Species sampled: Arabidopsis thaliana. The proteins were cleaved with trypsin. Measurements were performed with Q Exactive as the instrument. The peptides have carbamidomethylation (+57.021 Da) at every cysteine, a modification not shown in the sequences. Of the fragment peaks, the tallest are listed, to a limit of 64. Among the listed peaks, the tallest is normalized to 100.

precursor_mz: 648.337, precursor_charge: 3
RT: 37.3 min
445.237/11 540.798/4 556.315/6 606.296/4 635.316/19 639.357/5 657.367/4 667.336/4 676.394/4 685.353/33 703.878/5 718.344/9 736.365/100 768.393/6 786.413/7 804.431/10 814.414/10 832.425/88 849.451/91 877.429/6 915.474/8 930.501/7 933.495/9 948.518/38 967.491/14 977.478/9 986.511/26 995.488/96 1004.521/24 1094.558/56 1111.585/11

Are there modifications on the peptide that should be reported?
Yes, the peptide is modified: oxidation to kynurenine on W12.

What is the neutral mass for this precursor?
First m/z − 1.00728, then × 3: 1941.989 Da.

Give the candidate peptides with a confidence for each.
KAQVEEFYVITW(+3.99)NSPK
Est. probability: 85%
Next best: none of these (15%)

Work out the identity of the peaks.
445.24 [y4]; 556.32 [b5]; 635.32 [y5]; 667.34 [b6-H2O]; 685.35 [b6]; 736.37 [y6]; 804.43 [a7]; 814.41 [b7-H2O]; 832.43 [b7]; 849.45 [y7]; 930.50 [y8-H2O]; 948.52 [y8]; 967.49 [a8]; 977.48 [b8-H2O]; 995.49 [b8]; 1094.56 [b9]; 1111.59 [y9]

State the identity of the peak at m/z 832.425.
That peak, m/z 832.425, is b7: the first 7 residues (KAQVEEF), charge 1+.

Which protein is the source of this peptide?
Photosystem I reaction center subunit II-1, chloroplastic (psaD1, Q9S7H1), residues 91 to 106; the same sequence is also encoded elsewhere (other genes: 2).